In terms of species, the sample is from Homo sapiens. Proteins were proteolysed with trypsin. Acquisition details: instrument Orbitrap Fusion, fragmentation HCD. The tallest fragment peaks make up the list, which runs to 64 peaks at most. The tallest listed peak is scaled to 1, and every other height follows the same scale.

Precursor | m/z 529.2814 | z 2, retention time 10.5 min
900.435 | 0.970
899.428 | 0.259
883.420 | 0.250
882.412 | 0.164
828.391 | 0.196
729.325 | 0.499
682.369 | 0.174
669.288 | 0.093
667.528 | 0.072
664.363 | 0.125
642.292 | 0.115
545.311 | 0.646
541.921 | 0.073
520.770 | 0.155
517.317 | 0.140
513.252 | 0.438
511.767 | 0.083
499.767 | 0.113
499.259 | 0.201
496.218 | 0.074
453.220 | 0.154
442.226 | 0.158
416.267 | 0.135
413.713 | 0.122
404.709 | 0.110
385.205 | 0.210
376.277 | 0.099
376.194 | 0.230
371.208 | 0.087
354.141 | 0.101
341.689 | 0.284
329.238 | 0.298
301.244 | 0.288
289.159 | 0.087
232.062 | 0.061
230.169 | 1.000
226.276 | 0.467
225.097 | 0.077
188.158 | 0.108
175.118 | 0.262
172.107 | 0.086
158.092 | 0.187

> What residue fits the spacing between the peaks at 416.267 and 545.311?
Difference 129.044, in line with glutamate (E) (residue mass 129.043).

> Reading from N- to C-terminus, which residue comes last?
Arginine, symbol R.

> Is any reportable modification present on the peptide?
Yes, the peptide is modified: a TMT 6/10/11-plex tag on the N-terminus.

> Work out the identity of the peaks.
230.169 = intact tag, 545.311 = b3, 729.325 = y7, 513.252 = y5, 329.238 = b1, 301.244 = a1, 341.689 = b4++, 175.118 = y1, 376.194 = y4, 385.205 = b5++, 158.092 = y1-NH3, 682.369 = b4, 442.226 = b7++, 520.770 = precursor-NH3++, 517.317 = a3, 416.267 = b2, 664.363 = b4-H2O, 413.713 = b6++, 642.292 = y6, 404.709 = b6-H2O++, 354.141 = internal SEH, 289.159 = y3, 225.097 = internal HS, 496.218 = y5-NH3

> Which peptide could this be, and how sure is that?
(+229.16)-VSEHSGGR
Match confidence: almost certain

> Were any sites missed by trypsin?
None.

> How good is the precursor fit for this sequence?
The theoretical value, m/z 529.2830, yields a relative error of -3.1 ppm.

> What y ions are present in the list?
y1, y3, y4, y5, y6 and y7.